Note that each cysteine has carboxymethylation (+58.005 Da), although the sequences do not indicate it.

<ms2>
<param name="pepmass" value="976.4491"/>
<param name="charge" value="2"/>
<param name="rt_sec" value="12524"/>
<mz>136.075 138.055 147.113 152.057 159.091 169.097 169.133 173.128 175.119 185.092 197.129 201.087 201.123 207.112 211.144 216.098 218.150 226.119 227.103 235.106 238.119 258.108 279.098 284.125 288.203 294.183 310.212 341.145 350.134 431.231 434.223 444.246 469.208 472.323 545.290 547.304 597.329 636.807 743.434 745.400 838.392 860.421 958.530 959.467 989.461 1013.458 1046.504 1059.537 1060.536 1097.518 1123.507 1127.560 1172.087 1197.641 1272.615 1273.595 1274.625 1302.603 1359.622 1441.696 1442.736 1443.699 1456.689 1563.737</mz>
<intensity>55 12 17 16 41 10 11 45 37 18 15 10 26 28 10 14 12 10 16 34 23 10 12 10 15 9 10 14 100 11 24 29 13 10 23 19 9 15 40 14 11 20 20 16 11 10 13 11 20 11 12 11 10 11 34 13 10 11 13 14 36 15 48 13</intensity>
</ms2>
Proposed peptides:
1) EAASYQEALERLEEEGQ [40%]
2) MEDGVGCLETAEEAKRR [20%]
Neutral mass: 1950.884 Da
Fragment annotation, assuming the first:
imm(Y): 136.075
b2: 201.087
b4-H2O: 341.145
y7: 860.421
y8: 989.461
y11: 1302.603

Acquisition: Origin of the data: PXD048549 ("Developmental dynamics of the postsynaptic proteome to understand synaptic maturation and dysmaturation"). The study's record names Callithrix jacchus and Mus musculus. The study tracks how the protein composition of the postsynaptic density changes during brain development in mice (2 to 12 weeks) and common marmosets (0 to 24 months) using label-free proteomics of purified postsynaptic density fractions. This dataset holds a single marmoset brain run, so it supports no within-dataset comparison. The peptides result from digestion with trypsin. The peptide ions were fragmented by HCD; the mass spectrometer was Q Exactive HF-X.